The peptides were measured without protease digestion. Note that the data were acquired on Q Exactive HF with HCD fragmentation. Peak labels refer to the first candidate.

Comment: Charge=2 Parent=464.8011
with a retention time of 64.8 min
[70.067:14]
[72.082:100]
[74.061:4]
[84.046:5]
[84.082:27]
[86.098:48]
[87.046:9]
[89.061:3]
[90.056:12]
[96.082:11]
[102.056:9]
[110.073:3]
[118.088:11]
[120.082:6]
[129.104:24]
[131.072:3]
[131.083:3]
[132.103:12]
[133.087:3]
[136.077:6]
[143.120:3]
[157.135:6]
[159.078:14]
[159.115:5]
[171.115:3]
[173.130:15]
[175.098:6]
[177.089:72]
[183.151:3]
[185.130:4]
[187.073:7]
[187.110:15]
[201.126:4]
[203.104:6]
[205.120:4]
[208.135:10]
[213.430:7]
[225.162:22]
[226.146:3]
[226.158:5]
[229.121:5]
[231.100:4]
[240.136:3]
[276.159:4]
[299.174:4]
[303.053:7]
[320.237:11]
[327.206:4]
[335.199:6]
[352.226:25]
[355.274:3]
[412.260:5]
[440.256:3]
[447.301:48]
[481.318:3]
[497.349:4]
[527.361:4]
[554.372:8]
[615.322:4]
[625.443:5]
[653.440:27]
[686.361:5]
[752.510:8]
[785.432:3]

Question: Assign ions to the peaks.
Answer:
mz,ion
90.056,y1 +A
177.089,y2 +S
276.159,y3 +V
355.274,b3 +KLL
497.349,b5 +AA
554.372,b6 +G
653.440,b7 +V
752.510,b8 +V
159.078,y2-H2O
225.162,b2-NH3
625.443,a7
157.135,int(LA-CO)
159.115,int(VS-CO)
185.130,int(LA)
187.110,int(VS)
299.174,int(AAGV)
327.206,int(AGVV)
72.082,imm V
84.082,imm K-NH3
86.098,imm L/I

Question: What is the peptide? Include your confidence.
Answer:
1) KLLAAGVVSA | 99%

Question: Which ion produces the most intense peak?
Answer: m/z 72.082 is labelled imm V, which refers to the immonium ion of valine.